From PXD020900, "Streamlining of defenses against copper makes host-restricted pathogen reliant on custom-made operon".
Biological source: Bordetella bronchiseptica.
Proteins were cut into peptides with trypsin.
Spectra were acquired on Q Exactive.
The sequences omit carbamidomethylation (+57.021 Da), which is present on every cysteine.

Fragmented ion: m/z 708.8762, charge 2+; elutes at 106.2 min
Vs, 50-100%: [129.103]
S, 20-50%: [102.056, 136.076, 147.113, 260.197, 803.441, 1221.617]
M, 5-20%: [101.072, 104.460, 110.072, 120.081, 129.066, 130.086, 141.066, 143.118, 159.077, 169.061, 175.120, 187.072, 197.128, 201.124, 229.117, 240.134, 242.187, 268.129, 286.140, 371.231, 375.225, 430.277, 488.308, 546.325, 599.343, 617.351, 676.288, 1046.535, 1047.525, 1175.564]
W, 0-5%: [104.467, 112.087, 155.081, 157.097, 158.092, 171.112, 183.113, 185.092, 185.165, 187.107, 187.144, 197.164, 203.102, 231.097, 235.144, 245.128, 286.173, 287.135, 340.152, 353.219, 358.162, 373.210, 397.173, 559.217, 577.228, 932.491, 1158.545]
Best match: LKENEPFEAALR
Est. probability: 99%
Precursor error: -2.1 ppm; Explained intensity: 23%; Bonds covered: 6 of 11; Taxon: Bordetella bronchiseptica; Precursor neutral mass: 1415.738 Da
Fragment assignments:
| m/z | ion |
|---|---|
| 102.056 | Imm-E |
| 112.087 | Imm-R-17 |
| 120.081 | Imm-F |
| 158.092 | y1-17 |
| 175.120 | y1 |
| 242.187 | b2 |
| 353.219 | b3-18 |
| 371.231 | b3 |
| 430.277 | y4 |
| 803.441 | y7 |
| 932.491 | y8 |
| 1046.535 | y9 |
| 1158.545 | y10-17 |
| 1175.564 | y10 |